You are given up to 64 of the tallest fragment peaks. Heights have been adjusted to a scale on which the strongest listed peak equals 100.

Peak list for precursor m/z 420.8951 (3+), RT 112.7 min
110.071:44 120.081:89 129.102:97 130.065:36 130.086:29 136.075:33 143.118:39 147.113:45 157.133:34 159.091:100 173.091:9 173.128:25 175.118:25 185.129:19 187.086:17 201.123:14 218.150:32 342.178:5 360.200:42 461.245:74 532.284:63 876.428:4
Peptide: LATVSAWATGQR 99%
Monoisotopic mass: 1259.6622 Da; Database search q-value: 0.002
Peak annotations:
110.071 44 ?
120.081 89 ?
129.102 97 ?
130.065 36 ?
130.086 29 ?
136.075 33 ?
143.118 39 ?
147.113 45 ?
157.133 34 a(2)
159.091 100 Imm-W
173.091 9 AT internal
173.128 25 TV-CO internal
175.118 25 y(1)
185.129 19 b(2)
187.086 17 ?
201.123 14 TV internal
218.150 32 ?
342.178 5 ?
360.200 42 y(3)
461.245 74 y(4)
532.284 63 y(5)
876.428 4 y(8)

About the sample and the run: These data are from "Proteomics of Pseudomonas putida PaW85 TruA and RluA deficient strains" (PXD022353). The origin of the sample is Pseudomonas putida KT2440. Conditions of this sample: strain: PaW85 (KT2440 isogenic); material: whole cells; genotype: wild type; medium: M9 glucose + casamino acids; time: mid-log phase. Digestion enzyme: trypsin. Data were collected on LTQ Orbitrap XL.